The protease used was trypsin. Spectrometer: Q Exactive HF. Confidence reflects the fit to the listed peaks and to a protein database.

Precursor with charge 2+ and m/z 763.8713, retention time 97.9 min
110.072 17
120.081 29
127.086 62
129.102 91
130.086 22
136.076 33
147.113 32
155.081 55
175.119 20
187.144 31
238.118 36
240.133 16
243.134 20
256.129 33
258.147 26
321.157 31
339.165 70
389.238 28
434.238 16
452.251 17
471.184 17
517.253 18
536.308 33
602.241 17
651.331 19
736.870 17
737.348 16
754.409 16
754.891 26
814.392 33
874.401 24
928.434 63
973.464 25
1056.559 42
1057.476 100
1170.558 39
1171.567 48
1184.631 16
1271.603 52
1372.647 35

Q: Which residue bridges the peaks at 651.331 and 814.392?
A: The gap is 163.061, which matches tyrosine (Y), residue mass 163.063.

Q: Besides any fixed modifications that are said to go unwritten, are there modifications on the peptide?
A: No modifications to list.

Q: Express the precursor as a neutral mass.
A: Computed: 1525.728 Da. Method: (m/z − 1.00728) × 2.

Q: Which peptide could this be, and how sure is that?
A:
1. GPTTLENYDFLEK	confident, 99%

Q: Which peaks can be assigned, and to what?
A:
120.08 imm. F
127.09 a2
129.10 y1-H2O
130.09 y1-NH3
136.08 imm. Y
147.11 y1
155.08 b2
238.12 b3-H2O
243.13 int LE
256.13 b3
258.15 y2-H2O
339.17 b4-H2O
389.24 y3
452.25 b5-H2O
536.31 y4
651.33 y5
814.39 y6
928.43 y7
1057.48 y8
1170.56 y9
1171.57 y9 isotope
1271.60 y10
1372.65 y11

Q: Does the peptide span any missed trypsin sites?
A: Missed cleavages: none.

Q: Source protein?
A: Catalase (BATR1942_17275, A0ABM5M2Q5), residues 56 to 68.

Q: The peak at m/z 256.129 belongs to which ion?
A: At m/z 256.129: b3, corresponding to the first 3 residues (GPT), charge 1+.